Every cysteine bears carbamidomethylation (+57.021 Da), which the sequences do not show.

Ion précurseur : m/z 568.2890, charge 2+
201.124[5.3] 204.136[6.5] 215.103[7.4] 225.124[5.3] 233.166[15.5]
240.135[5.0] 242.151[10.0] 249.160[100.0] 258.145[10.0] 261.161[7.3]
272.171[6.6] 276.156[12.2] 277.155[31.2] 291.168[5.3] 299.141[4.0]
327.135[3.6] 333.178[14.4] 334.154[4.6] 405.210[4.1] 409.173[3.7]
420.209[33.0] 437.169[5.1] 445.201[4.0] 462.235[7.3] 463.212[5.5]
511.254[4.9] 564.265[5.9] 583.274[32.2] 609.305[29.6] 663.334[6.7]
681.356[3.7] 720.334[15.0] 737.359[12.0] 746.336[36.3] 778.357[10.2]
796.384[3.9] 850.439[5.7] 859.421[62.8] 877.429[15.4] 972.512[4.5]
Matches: {"YILYYSGEK": 0.99}
Modified residues: none
Elemental formula: C55H78N10O16
Theoretical neutral mass: 1134.5597 Da
Share of listed intensity explained: 62%
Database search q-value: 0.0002
Stretches of unproven order: E8-K9
Assigned peaks:
a2: 249.160
y2-H2O: 258.145
y2: 276.156
b2: 277.155
internal YY-CO: 299.141
internal YY: 327.135
y3: 333.178
y4: 420.209
internal YSGE: 437.169
y5: 583.274
y6: 746.336
y7: 859.421
y8: 972.512

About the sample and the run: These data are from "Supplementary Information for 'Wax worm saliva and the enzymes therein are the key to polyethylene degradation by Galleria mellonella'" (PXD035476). Sample organism: Galleria mellonella. Recorded for this sample: material: saliva; time: larva; medium: beeswax. Peptides were generated by digestion with trypsin. Instrument used: Q Exactive HF.